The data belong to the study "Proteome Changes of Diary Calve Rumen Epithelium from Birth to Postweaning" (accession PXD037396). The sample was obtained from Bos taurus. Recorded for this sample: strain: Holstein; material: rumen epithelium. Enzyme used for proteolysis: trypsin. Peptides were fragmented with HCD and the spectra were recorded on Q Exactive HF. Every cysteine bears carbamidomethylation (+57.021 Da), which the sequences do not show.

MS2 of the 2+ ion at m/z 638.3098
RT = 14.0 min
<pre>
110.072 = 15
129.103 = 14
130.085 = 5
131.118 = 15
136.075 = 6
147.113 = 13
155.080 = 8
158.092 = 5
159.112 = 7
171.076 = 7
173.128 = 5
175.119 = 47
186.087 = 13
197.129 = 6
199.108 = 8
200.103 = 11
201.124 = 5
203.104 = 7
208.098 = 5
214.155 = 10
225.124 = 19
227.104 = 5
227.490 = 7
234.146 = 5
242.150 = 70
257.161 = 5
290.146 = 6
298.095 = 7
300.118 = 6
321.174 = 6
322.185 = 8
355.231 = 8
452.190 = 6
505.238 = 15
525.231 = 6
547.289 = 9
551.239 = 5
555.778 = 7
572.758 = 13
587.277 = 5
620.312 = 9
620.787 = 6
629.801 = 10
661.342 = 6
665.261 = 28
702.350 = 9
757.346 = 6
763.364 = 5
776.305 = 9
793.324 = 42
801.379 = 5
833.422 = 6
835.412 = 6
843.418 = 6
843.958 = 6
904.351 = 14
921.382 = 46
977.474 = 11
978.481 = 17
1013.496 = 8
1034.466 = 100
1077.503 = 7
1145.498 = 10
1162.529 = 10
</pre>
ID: IQLQQCSQDR
ID confidence: 99%
Other contenders: none close
Precursor error: +1.0 ppm; Explained intensity: 58%; Bonds covered: 8 of 9; Neutral mass: 1274.605 Da; Specificity: one end was not made by the enzyme
Annotation:
175.119 y1
290.146 y2
505.238 y4
665.261 y5
793.324 y6
921.382 y7
1034.466 y8
1162.529 y9
242.150 b2
355.231 b3
158.092 y1-17
776.305 y6-17
904.351 y7-17
452.190 y7-18^2
1145.498 y9-17
572.758 y9-18^2
225.124 b2-17
214.155 a2
629.801 p-17^2